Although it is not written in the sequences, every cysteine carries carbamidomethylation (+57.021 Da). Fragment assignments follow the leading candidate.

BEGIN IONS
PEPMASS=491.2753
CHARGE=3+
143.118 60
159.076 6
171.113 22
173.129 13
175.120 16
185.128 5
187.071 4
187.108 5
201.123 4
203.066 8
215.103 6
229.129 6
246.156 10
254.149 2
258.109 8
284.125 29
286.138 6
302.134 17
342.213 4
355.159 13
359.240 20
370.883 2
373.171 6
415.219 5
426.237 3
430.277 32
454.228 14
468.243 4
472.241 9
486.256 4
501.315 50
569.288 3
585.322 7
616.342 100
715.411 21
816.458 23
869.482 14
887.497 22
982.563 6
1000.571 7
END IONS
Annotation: 175.120 y1 +R | 246.156 y2 +A | 359.240 y3 +L | 430.277 y4 +A | 501.315 y5 +A | 616.342 y6 +D | 715.411 y7 +V | 816.458 y8 +T | 887.497 y9 +A | 1000.571 y10 +I | 171.113 b2 +AV | 286.138 b3 +D | 373.171 b4 +S | 472.241 b5 +V | 585.322 b6 +I | 229.129 y2-NH3 | 342.213 y3-NH3 | 869.482 y9-H2O | 982.563 y10-H2O | 355.159 b4-H2O | 454.228 b5-H2O | 143.118 a2 | 159.076 int. DA-CO | 173.129 int. TV-CO | 185.128 int. IA | 187.071 int. DA | 187.108 int. SV | 201.123 int. TV | 203.066 int. DS | 215.103 int. VD | 258.109 int. DAA | 284.125 int. VDS-H2O | 302.134 int. VDS | 415.219 int. DSVI
Best hit: AVDSVIATVDAALAR
ID confidence: 99%
Other candidates: none in contention
Modified residues: none | Formula: C63H110N18O22 | Theoretical neutral mass: 1470.8042 Da | Intensity explained: 97% | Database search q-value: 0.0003 | From protein: Large ribosomal subunit protein mL60 (BJF96_g1696, A0A2J8D6B2) | Location: 37-51

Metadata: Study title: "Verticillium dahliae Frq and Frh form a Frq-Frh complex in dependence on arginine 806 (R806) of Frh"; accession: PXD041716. Sample organism: Verticillium dahliae JR2. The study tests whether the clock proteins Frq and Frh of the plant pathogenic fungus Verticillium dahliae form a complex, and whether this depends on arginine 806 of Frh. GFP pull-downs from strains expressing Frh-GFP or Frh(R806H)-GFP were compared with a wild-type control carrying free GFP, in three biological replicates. Experimental condition: strain: JR2; material: mycelium; medium: simulated xylem medium; time: 2 days; extract: GFP pull-down eluate. Protein cleavage by trypsin. Measured on Q Exactive HF. Fragments with a clear isotope pattern were recalculated as singly charged ions.